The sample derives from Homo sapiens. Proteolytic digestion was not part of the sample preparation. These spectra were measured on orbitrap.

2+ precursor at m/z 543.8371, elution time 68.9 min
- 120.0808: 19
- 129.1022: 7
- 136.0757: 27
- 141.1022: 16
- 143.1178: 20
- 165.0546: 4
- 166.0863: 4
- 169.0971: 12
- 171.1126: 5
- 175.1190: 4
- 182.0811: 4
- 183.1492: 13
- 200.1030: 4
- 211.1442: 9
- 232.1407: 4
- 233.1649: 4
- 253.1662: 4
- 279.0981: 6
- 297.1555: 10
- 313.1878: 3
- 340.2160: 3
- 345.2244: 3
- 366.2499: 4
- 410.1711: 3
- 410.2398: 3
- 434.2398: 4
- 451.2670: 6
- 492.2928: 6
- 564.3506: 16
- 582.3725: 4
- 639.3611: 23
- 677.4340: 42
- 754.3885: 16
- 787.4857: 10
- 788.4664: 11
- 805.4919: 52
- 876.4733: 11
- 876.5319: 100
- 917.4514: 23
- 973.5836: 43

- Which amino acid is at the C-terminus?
  That is tyrosine (Y).

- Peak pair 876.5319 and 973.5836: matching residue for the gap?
  Delta = 97.0517; match: proline (P) (residue mass 97.0528).

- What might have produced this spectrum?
  1) LPAQLLRLY | near certain

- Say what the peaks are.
  y7 (876.5319) | y6 (805.4919) | y8 (973.5836) | y5 (677.4340) | imm(Y) (136.0757) | internal-PA-CO (141.1022) | y4 (564.3506) | a2 (183.1492) | internal-PA (169.0971) | y6-NH3 (788.4664) | internal-PAQ (297.1555) | b2 (211.1442) | y3 (451.2670) | y1 (182.0811) | internal-AQ (200.1030) | y3-NH3 (434.2398) | internal-AQL (313.1878) | b4 (410.2398)
Likely interfering peptide: AVYDFFIGR, charge 2, m/z 544.28; its peaks: b2 (171.1126) | y1 (175.1190) | y2 (232.1407) | y3 (345.2244) | y4 (492.2928) | y5 (639.3611) | y6 (754.3885) | y7 (917.4514)